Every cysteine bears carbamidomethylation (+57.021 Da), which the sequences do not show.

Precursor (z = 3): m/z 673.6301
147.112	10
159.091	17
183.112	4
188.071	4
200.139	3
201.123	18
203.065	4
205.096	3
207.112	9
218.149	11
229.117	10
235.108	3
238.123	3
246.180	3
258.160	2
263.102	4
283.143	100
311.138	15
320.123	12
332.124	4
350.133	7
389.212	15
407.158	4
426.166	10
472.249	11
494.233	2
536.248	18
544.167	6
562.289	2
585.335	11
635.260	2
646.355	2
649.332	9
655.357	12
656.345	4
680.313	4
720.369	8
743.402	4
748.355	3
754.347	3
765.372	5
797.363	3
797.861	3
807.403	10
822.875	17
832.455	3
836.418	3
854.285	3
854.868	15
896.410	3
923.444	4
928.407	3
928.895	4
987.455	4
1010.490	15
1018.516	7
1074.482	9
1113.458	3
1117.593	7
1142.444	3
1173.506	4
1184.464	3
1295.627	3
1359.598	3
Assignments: none made
Peptide candidates: not identified
Neutral mass: 2017.868 Da

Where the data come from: The peptides come from proteins digested with trypsin. Analysis was carried out on Q Exactive Plus.